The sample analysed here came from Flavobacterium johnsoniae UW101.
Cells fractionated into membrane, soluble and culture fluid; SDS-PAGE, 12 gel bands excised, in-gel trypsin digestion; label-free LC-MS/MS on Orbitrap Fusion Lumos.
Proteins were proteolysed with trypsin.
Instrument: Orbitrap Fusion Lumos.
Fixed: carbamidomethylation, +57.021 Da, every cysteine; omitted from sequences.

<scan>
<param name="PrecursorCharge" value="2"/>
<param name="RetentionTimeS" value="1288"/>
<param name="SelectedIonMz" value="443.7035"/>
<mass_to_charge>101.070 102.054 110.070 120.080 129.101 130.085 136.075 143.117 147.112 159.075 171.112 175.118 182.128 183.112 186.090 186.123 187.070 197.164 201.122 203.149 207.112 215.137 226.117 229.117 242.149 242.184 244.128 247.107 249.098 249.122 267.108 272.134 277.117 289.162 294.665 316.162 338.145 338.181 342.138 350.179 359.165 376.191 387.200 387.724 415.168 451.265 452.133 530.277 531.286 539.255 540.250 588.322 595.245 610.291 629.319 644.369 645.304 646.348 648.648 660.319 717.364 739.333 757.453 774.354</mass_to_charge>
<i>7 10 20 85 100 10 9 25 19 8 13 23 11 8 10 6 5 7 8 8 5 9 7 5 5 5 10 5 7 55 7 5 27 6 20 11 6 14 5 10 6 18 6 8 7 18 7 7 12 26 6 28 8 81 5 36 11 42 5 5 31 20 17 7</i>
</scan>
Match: FEAYSNR (confidence 0.99)
Mods: none | Chemical formula: C39H55N11O13 | Mass error: -6.3 ppm | Backbone bonds with an ion: 6 of 6 | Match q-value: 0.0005 | Source protein: Saccharopine dehydrogenase (NADP(+), L-lysine-forming) (Fjoh_1364, A5FK66) | Location: 221-227 | Precursor neutral mass: 885.392 Da | Stretches of unproven order: none
Peaks accounted for:
| m/z | ion |
|---|---|
| 102.054 | Imm-E |
| 120.080 | Imm-F |
| 136.075 | Imm-Y |
| 175.118 | y1 |
| 249.122 | a2 |
| 272.134 | y2-NH3 |
| 277.117 | b2 |
| 289.162 | y2 |
| 359.165 | y3-NH3 |
| 376.191 | y3 |
| 539.255 | y4 |
| 610.291 | y5 |
| 739.333 | y6 |